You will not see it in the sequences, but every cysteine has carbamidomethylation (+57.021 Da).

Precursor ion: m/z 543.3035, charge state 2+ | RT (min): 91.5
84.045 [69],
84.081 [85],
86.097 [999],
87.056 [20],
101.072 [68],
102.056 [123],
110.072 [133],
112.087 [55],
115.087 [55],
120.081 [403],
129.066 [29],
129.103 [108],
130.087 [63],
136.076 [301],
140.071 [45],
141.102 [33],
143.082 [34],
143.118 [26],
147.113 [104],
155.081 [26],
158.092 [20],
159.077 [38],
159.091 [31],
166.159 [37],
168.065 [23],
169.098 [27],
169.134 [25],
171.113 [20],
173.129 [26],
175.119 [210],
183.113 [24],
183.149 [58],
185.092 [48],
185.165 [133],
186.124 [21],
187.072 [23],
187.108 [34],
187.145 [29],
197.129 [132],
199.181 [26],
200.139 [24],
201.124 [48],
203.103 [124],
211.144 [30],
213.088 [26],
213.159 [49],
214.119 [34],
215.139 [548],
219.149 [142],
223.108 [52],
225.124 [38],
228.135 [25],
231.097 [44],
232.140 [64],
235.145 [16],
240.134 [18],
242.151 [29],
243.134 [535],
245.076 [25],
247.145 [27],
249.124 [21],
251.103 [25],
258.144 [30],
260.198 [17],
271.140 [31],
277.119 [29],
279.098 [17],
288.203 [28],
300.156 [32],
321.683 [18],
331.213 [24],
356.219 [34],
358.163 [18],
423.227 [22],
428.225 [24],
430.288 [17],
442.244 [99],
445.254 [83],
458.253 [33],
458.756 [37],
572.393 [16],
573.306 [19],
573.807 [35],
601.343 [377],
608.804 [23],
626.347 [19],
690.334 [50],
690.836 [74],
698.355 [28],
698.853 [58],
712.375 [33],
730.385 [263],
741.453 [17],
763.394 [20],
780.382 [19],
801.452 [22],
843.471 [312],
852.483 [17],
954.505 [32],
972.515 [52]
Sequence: LELEGVNVGR
Confidence: confident, 99%
Runners-up: nothing close
Chemical formula: C46H80N14O16
Matched intensity: 53%
Bond coverage: 8 of 9
Fragment matches:
86.10 → immonium L/I
215.14 → a2
243.13 → b2
601.34 → y6
843.47 → y8
730.39 → y7
175.12 → y1
102.06 → immonium E
445.25 → y4
84.05 → immonium E-H2O
232.14 → y2
112.09 → immonium R-NH3
972.52 → y9
225.12 → b2-H2O
159.08 → internal-EG-CO
356.22 → b3
214.12 → internal-VN
712.38 → y7-H2O
300.16 → internal-LEG
954.51 → y9-H2O
271.14 → internal-GVN
331.21 → y3
428.23 → y4-NH3
187.07 → internal-EG
186.12 → internal-VN-CO
158.09 → y1-NH3
87.06 → immonium N

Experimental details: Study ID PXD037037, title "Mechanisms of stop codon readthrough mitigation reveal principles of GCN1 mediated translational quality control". Organisms in this study: Caenorhabditis elegans and Homo sapiens. Worm lysates were used for GFP-Trap or UV-crosslinked biotinylated-probe mRNA pull-down. Bound proteins were digested on-bead with the iST kit (trypsin) and measured label-free on a Q Exactive HF. Proteins were cut into peptides with trypsin. Fragmentation: HCD; instrument: Q Exactive HF.